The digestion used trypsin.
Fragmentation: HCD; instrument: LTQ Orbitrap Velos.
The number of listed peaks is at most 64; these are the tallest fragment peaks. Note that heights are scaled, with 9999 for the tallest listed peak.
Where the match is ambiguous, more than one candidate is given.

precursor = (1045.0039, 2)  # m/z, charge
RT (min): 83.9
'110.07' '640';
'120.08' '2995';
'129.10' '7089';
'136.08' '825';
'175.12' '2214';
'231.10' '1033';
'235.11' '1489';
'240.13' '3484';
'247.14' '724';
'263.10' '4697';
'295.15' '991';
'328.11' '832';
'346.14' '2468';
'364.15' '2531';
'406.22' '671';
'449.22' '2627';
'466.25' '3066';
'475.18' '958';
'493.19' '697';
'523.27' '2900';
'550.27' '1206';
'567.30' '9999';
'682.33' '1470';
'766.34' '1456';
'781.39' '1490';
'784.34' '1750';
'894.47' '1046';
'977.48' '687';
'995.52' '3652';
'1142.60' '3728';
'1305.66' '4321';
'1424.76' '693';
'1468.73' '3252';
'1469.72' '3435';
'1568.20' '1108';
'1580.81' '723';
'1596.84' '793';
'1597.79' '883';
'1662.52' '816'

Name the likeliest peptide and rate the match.
FDTEKYYFTIVDTPGHR
Assignment confidence: 99%

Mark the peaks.
110.07	immonium H
120.08	immonium F
136.08	immonium Y
175.12	y1
231.10	int. TE
235.11	a2
263.10	b2
295.15	y2-NH3
346.14	b3-H2O
364.15	b3
449.22	y4-NH3
466.25	y4
475.18	b4-H2O
493.19	b4
550.27	y5-NH3
567.30	y5
682.33	y6
766.34	b6-H2O
781.39	y7
784.34	b6
894.47	y8
995.52	y9
1142.60	y10
1305.66	y11
1468.73	y12
1596.84	y13

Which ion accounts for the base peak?
m/z 567.30 is due to y5, that is, the last 5 residues (TPGHR), charge 1+.

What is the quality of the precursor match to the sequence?
By calculation the m/z is 1045.0049, which means an error of -1.0 ppm.